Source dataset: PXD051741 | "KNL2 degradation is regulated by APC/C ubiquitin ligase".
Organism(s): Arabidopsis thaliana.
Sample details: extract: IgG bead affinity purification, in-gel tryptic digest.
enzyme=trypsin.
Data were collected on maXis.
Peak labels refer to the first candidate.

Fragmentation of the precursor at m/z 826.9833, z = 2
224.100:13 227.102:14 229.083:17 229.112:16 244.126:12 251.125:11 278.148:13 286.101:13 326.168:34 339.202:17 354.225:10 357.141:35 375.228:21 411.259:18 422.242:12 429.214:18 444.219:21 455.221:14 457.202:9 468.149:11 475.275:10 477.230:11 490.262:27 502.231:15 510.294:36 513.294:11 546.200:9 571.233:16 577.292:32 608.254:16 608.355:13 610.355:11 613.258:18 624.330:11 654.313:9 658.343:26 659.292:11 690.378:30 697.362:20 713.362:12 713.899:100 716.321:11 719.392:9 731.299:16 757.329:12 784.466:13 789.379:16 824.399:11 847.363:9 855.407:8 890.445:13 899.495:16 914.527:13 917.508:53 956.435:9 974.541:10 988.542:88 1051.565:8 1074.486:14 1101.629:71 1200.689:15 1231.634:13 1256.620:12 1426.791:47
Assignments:
y4	490.262
y5 +S	577.292
y6 +L	690.378
y8 +NI	917.508
y9 +A	988.542
y10 +L	1101.629
y11 +V	1200.689
y13 +PE	1426.791
y13 2+	713.899
y8-H2O	899.495
int(PEV)	326.168
int(PEVLA)	510.294
Potential peptides:
  IIPEVLANILSDSLR (prob. 99%)
Modified residues: none | Molecular formula: C74H129N19O23 | Error: +0.7 ppm | Share of listed intensity explained: 44% | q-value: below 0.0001 | Neutral mass: 1651.952 Da | Residues the ladder does not order: P3-E4, N8-I9, D12-R15